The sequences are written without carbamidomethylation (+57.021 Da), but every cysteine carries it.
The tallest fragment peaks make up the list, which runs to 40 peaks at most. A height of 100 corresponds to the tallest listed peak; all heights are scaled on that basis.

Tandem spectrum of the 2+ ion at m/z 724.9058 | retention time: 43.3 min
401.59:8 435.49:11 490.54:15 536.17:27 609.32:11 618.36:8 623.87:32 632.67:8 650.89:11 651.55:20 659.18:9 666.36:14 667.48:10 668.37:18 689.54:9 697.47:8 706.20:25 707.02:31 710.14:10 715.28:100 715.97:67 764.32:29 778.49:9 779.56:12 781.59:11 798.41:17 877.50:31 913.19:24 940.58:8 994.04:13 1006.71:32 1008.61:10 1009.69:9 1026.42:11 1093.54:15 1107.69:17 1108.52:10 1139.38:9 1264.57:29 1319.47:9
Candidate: ALGNSEIIDILYK
Reliability: 99%
Modified residues: none
Elemental formula: C66H109N15O21
Theoretical neutral mass: 1447.7922 Da
Share of listed intensity explained: 47%
Bonds covered: 10 of 12
Residues the ladder does not order: G3-N4, Y12-K13
Peak identities:
536.17 y4
623.87 y11-18^2+
632.67 y11^2+
668.37 b7-17
689.54 y12^2+
715.97 p-18^2+
764.32 y6
798.41 b8
877.50 y7
913.19 b9
1006.71 y8
1026.42 b10
1093.54 y9
1139.38 b11
1264.57 y11

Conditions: Organisms in this study: Acetobacterium wieringae and Anaerotignum neopropionicum DSM 3847. Cell pellets lysed in SDS buffer with sonication; 60 µg protein run shortly on SDS-PAGE, lane cut into four slices, reduced, alkylated, in-gel trypsin digested, C18 cleanup; nanoLC C18 reversed phase, LTQ-Orbitrap XL positive mode, data-dependent CID MS/MS, label-free quantitation. Experimental condition: strain: Acetobacterium wieringae strain JM + Anaerotignum neopropionicum DSM 3847; material: cell pellet; treatment: carbon monoxide with 20 mM acetate; medium: basal medium with 1 mM formate, 0.1 g/L yeast extract, 20 mM acetate, CO/N2/CO2 (50:30:20) headspace; time: day 4; extract: SDS lysate, in-gel trypsin digest; fraction: gel slice 1. Protease used: trypsin. Fragmentation used: CID. Fragment masses are of low resolution, good to about 0.5 m/z.